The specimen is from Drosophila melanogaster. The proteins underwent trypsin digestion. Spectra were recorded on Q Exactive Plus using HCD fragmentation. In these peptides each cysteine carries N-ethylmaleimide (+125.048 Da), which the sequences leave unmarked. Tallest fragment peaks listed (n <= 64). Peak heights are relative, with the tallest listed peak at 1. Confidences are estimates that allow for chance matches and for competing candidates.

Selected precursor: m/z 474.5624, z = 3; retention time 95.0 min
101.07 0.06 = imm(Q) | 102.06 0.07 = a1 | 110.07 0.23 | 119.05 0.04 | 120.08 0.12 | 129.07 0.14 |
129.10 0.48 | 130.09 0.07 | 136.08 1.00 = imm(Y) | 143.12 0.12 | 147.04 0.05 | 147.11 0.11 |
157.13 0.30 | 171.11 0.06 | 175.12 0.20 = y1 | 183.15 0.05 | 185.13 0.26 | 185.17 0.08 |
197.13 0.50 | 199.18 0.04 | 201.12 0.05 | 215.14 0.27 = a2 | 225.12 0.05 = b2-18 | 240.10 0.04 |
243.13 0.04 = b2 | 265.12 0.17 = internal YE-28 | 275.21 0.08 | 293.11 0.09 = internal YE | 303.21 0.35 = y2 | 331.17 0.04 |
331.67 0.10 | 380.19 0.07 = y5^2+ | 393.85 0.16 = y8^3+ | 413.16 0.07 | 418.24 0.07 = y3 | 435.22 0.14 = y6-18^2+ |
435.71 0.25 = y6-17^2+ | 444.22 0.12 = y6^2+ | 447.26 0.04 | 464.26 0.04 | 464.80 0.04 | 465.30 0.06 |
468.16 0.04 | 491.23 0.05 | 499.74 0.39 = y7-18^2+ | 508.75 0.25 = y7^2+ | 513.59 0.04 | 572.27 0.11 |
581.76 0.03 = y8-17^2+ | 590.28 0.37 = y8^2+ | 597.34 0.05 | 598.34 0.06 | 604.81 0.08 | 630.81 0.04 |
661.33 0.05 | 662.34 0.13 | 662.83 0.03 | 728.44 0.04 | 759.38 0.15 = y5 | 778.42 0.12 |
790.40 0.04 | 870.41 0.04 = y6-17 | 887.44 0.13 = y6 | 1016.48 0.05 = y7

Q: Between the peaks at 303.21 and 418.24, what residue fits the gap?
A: The gap equals 115.03 and corresponds to aspartate (D), which has a residue mass of 115.03.

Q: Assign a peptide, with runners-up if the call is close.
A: EIYEQCLDKR (prob. 0.99)